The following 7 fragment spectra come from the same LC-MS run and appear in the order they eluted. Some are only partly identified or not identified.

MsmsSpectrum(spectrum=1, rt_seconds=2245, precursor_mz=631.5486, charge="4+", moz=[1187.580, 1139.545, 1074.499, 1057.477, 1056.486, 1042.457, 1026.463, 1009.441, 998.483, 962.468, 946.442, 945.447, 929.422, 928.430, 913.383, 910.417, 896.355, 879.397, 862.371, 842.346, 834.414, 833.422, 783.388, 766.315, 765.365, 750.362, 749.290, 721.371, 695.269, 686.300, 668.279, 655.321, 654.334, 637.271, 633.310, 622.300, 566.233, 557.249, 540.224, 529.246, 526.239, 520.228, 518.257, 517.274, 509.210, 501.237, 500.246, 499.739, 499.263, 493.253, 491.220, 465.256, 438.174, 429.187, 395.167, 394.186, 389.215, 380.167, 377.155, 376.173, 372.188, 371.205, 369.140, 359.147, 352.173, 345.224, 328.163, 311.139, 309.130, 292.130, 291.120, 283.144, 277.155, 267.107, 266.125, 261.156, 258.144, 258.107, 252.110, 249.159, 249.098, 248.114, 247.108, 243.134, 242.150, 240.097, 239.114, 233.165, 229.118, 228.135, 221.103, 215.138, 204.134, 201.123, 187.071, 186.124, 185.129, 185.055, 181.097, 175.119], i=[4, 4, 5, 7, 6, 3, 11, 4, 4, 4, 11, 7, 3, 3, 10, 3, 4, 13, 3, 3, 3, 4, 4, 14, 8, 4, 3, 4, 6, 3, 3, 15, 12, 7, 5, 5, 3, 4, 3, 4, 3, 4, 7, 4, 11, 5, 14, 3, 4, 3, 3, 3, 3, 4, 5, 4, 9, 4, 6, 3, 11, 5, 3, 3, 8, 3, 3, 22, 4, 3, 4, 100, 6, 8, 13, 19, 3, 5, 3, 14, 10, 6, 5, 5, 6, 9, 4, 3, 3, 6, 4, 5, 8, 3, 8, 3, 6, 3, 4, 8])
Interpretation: FYLAGNHEQEFLQYQ[+0.9840]HQQGGK
How sure: 65%
Other contenders: FYLAGNHEQEFLQYQHQ[+0.9840]QGGK (confidence 30%)
Too few site-determining ions to place the modification firmly.
Peak assignments, assuming the first: 186.12 -> y2-H2O, 204.13 -> y2, 242.15 -> int(LAG), 261.16 -> y3, 283.14 -> a2, 309.13 -> int(GNH), 311.14 -> b2, 371.21 -> y4-H2O, 372.19 -> y4-NH3, 377.16 -> int(HEQ-H2O), 380.17 -> int(AGNH), 389.22 -> y4, 394.19 -> int(HQQ), 395.17 -> int(HEQ), 438.17 -> int(GNHE), 500.25 -> y5-NH3, 509.21 -> int(NHEQ), 517.27 -> y5, 529.25 -> y9-NH3^2, 654.33 -> y6, 929.42 -> y15^2, 946.44 -> y8, 1057.48 -> y9-NH3, 1074.50 -> y9, 1187.58 -> y10

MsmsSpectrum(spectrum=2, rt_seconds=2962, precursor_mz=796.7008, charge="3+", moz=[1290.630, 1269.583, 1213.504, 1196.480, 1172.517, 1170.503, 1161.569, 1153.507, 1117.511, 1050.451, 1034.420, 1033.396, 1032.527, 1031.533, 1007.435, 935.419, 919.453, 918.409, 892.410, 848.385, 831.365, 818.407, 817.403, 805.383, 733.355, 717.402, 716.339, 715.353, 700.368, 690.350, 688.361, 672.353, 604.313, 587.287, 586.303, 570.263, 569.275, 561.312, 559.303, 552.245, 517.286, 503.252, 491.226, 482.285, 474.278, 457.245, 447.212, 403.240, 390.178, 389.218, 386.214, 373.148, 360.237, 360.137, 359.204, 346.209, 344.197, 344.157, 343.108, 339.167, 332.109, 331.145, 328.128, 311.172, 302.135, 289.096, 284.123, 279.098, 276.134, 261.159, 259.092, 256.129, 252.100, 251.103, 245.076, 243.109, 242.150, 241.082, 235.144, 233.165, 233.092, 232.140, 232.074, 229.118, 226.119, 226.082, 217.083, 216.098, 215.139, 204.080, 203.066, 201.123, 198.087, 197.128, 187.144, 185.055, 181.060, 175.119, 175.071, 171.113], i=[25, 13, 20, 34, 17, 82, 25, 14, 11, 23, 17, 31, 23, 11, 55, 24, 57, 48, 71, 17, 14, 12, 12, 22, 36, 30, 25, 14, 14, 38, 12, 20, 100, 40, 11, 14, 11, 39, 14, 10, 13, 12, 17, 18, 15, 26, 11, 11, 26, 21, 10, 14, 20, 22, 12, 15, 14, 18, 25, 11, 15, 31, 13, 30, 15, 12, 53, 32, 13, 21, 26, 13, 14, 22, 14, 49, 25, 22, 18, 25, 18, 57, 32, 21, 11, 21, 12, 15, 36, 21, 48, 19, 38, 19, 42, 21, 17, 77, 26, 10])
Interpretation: no reliable match

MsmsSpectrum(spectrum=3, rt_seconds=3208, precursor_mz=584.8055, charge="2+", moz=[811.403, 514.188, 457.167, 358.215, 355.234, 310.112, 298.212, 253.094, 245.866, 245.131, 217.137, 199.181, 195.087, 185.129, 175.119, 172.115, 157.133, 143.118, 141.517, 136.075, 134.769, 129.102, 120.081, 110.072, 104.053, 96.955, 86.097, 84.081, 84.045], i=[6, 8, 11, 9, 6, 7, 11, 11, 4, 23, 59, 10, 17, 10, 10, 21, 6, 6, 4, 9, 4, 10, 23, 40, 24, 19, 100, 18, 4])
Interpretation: MLLAILGHDDA
How sure: 80%
Other contenders: nothing close
Peak assignments: 86.10 -> L/I immonium, 104.05 -> M immonium, 110.07 -> H immonium, 157.13 -> int(LA-CO), 185.13 -> int(LA), 195.09 -> int(GH), 217.14 -> a2, 245.13 -> b2, 253.09 -> int(HD), 298.21 -> int(LLA), 310.11 -> int(GHD), 355.23 -> int(AILG), 358.22 -> b3, 457.17 -> y4, 514.19 -> y5

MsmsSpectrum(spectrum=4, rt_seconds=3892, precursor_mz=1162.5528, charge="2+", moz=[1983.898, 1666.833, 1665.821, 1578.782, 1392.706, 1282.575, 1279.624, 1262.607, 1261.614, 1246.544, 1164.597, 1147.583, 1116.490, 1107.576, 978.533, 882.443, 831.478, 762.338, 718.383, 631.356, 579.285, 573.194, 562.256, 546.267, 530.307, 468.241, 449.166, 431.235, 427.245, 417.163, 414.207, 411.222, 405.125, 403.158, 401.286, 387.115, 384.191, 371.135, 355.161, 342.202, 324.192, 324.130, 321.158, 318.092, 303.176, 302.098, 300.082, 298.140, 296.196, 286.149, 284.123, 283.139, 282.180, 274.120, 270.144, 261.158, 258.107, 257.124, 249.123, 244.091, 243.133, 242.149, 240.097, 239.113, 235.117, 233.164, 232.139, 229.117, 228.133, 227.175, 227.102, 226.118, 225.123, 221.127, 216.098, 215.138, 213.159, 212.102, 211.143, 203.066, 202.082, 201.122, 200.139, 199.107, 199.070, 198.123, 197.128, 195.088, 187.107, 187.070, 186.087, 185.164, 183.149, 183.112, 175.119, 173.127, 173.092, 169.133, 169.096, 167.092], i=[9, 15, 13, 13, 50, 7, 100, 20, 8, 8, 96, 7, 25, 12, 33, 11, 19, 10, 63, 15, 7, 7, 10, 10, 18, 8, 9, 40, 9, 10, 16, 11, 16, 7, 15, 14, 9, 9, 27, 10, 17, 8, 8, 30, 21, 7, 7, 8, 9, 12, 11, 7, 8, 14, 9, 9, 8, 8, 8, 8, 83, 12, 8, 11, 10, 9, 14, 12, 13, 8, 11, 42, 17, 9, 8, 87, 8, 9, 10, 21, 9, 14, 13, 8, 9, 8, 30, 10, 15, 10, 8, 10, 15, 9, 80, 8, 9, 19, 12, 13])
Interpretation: ELVSDDSWLN[+0.9840]GEFISTVQQR
How sure: 99%
Other contenders: nothing close
Modified residues: deamidation on N10
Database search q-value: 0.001
Peak assignments: 169.10 -> int(VS-H2O), 173.13 -> int(IS-CO), 175.12 -> y1, 183.11 -> int(IS-H2O), 185.16 -> int(LV-CO), 187.07 -> int(GE), 187.11 -> int(VS), 200.14 -> int(VQ-CO), 201.12 -> int(IS), 203.07 -> int(SD), 213.16 -> int(LV), 215.14 -> a2, 225.12 -> b2-H2O, 228.13 -> int(VQ), 229.12 -> int(LN[+0.9840]), 233.16 -> int(FI-CO), 243.13 -> b2, 257.12 -> int(QQ), 261.16 -> int(FI), 274.12 -> int(SW), 286.15 -> y2-NH3, 300.08 -> int(SDD-H2O), 302.10 -> int(N[+0.9840]GE), 303.18 -> y2, 318.09 -> int(SDD), 324.19 -> b3-H2O, 342.20 -> b3, 405.13 -> int(SDDS), 411.22 -> b4-H2O, 414.21 -> y3-NH3, 417.16 -> int(VSDD), 431.24 -> y3, 449.17 -> int(N[+0.9840]GEF), 530.31 -> y4, 631.36 -> y5, 718.38 -> y6, 978.53 -> y8, 1107.58 -> y9, 1164.60 -> y10, 1261.61 -> y11-H2O, 1262.61 -> y11-NH3, 1279.62 -> y11, 1392.71 -> y12, 1578.78 -> y13, 1665.82 -> y14, 1666.83 -> y14 13C

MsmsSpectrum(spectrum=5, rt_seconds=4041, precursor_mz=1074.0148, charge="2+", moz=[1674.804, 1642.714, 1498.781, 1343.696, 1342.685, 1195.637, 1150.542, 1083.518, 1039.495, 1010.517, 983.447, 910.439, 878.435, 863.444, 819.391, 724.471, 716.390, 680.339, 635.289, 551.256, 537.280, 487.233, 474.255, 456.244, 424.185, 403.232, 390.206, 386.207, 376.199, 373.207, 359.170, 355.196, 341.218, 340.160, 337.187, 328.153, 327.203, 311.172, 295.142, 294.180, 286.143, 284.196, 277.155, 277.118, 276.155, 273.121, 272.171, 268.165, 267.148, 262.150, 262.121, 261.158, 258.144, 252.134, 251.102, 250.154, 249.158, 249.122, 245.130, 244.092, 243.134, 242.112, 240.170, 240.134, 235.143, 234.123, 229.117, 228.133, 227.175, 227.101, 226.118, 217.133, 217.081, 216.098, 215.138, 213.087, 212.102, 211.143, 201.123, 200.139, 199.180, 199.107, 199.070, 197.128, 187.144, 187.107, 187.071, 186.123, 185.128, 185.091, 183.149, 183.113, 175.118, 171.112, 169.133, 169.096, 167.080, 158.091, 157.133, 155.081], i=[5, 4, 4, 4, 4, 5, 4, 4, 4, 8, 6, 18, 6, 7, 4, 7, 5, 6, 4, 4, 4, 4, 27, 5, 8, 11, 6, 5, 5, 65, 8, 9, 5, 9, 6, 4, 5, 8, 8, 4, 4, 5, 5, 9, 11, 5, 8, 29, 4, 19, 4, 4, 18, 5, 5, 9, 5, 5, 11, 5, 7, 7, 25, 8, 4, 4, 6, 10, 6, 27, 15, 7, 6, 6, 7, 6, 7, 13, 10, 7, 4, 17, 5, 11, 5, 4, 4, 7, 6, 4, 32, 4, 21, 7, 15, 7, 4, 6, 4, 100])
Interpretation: GSQISSN[+0.9840]NFGKFYEITPEK
How sure: 35%
Other contenders: GSQISSNN[+0.9840]FGKFYEITPEK (confidence 20%)
Too few site-determining ions to place the modification firmly.
Peak assignments, assuming the first: 258.14 -> y2-H2O, 273.12 -> b3, 276.16 -> y2, 355.20 -> y3-H2O, 373.21 -> y3, 386.21 -> b4, 456.24 -> y4-H2O, 474.26 -> y4, 716.39 -> y6, 1674.80 -> y14

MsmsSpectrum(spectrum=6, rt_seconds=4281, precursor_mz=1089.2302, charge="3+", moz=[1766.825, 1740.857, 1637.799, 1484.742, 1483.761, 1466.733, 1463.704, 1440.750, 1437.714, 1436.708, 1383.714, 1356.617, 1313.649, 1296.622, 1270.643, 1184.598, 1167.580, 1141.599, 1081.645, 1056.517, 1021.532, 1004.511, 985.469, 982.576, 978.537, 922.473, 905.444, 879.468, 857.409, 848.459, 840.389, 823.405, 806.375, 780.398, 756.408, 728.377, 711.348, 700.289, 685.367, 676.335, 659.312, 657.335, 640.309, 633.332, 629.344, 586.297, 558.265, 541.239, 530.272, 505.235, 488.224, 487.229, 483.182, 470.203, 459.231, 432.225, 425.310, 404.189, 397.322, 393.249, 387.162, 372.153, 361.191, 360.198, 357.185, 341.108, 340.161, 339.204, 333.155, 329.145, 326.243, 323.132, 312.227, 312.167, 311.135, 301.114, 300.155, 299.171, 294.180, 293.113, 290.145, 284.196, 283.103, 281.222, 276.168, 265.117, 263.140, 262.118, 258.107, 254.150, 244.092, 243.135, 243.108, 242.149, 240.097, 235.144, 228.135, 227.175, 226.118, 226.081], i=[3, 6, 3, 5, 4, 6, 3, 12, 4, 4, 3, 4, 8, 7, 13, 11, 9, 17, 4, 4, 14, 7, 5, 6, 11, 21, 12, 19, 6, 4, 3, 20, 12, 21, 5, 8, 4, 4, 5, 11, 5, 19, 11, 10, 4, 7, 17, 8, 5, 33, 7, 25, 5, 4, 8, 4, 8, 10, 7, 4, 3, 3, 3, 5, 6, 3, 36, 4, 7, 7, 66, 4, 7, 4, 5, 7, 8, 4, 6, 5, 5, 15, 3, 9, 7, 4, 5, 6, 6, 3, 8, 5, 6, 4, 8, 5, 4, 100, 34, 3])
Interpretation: VVVPQNFVVAEQAGEEEGLEYVVFKTNDR
How sure: 90%
Other contenders: nothing close
Modified residues: none
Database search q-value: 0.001
Peak assignments: 240.10 -> int(AGE-H2O), 258.11 -> int(AGE), 290.15 -> y2, 300.16 -> int(VAE), 311.14 -> int(AEQ-H2O), 329.15 -> int(AEQ), 340.16 -> int(PQN), 387.16 -> y3-NH3, 404.19 -> y3, 487.23 -> y4-H2O, 505.24 -> y4, 586.30 -> int(PQNFV), 633.33 -> y5, 685.37 -> int(PQNFVV), 780.40 -> y6, 879.47 -> y7, 905.44 -> y15-H2O^2, 978.54 -> y8, 982.58 -> b9, 1141.60 -> y9, 1270.64 -> y10, 1383.71 -> y11, 1440.75 -> y12

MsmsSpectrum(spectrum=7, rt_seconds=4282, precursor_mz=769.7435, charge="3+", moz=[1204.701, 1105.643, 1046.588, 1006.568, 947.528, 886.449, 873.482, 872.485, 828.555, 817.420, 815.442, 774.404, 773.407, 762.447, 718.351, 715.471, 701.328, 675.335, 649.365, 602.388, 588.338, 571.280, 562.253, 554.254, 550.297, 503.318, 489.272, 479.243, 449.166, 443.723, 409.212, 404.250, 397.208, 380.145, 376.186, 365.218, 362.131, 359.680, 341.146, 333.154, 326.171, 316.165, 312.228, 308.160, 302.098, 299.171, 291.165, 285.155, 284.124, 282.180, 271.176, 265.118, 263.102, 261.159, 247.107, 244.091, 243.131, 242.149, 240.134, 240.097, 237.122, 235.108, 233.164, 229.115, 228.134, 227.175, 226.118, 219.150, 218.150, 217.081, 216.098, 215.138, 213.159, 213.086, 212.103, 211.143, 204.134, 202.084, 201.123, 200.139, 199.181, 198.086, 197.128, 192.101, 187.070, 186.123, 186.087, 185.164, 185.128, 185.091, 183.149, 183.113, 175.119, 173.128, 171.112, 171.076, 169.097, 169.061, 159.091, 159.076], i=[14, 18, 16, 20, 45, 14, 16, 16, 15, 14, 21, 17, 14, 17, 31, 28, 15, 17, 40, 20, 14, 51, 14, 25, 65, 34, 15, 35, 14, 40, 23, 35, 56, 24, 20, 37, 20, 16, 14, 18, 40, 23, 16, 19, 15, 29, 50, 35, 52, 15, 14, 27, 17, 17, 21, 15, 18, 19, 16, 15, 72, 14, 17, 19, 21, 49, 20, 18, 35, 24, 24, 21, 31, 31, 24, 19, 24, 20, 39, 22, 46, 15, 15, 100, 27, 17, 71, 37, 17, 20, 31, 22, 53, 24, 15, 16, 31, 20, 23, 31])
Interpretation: K[+43.0058]GENVFVSAASGAVGQLVGQFAK
How sure: 40%
Other contenders: nothing close
Peak assignments: 171.08 -> b3-NH3^2, 183.11 -> y3^2, 198.09 -> int(ASG-H2O), 200.14 -> y2-H2O, 201.12 -> y2-NH3, 212.10 -> b2-NH3, 216.10 -> int(ASG), 218.15 -> y2, 228.13 -> int(GAV), 285.16 -> int(VGQ), 299.17 -> int(GQL), 333.15 -> int(GQF), 341.15 -> b3-NH3, 359.68 -> b6^2, 365.22 -> y3, 409.21 -> b7^2, 443.72 -> b8-H2O^2, 479.24 -> b9-H2O^2, 550.30 -> y5, 554.25 -> b5-NH3, 571.28 -> b5, 649.37 -> y6, 701.33 -> b6-NH3, 718.35 -> b6, 762.45 -> y7, 817.42 -> b7, 873.48 -> y8-NH3, 886.45 -> b8-H2O, 947.53 -> y9, 1046.59 -> y10

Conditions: The proteins were cleaved with trypsin. Acquired with HCD fragmentation.